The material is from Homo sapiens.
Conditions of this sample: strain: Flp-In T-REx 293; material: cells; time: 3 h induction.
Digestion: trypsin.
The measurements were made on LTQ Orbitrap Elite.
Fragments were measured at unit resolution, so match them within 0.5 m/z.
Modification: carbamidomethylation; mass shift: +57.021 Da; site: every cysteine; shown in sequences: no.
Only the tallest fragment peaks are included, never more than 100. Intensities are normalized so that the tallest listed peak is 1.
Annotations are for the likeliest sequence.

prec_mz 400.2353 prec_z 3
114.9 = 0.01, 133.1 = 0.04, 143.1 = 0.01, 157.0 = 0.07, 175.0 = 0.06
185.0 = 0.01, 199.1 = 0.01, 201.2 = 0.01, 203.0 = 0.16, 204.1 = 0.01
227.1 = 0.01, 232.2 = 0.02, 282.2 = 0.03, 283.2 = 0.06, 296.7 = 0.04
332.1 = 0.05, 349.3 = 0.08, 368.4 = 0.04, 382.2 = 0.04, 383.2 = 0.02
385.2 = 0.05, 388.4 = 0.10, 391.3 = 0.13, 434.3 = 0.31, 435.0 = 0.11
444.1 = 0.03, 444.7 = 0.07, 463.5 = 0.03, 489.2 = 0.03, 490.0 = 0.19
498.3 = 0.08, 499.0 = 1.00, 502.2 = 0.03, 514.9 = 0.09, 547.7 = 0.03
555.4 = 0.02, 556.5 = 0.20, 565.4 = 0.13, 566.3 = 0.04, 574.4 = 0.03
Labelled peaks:
ion	m/z
y5	565.4
y5^2	283.2
y6^2 +K[+4.0251]	349.3
y8^2 +AV	434.3
y9^2 +E	499.0
y10^2 +D	556.5
b2 +SD	203.0
b3 +E	332.1
b5 +AV	502.2
y9-H2O^2	490.0
b4-H2O	385.2
a2	175.0
y5+i	566.3
Call: SDEAVK[+4.0251]PFGLK[+4.0251] - 99%
Molecular formula: C54H79[2H]8N13O17; Calculated monoisotopic mass: 1197.6845 Da; Intensity explained: 67%; Bonds covered: 5 of 10; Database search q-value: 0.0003; Protein match: Fatty acid synthase (FASN, P49327); Location: 523-533; Protein's organism: Homo sapiens